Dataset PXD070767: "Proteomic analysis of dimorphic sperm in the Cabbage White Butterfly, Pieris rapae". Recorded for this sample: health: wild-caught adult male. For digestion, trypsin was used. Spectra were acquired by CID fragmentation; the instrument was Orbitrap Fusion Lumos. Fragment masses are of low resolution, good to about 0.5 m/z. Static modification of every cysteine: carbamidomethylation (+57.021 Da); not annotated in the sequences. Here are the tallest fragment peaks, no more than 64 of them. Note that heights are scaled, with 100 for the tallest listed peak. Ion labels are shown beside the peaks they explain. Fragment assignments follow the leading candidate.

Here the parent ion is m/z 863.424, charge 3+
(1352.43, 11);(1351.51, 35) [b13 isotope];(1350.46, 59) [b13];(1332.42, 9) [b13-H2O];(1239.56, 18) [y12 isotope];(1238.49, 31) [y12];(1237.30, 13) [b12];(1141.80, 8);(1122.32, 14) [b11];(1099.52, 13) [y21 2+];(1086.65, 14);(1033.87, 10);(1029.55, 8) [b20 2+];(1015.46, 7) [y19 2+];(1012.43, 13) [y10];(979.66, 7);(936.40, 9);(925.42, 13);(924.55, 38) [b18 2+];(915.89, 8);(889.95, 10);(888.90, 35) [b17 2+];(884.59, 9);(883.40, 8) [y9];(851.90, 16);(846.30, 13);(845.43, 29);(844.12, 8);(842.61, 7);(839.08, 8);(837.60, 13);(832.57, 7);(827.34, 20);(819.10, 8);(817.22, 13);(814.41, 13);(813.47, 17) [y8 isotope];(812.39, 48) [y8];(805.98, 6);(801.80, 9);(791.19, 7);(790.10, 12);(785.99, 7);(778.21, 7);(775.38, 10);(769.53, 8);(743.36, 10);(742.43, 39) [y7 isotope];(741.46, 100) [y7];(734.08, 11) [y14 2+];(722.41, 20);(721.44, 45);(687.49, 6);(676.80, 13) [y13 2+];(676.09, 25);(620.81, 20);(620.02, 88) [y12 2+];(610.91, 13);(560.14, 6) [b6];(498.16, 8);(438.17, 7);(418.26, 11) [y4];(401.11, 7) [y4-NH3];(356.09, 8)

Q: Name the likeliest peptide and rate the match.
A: SGSCPASTCTLDLPEEAAPLISIAK
Match probability: 0.99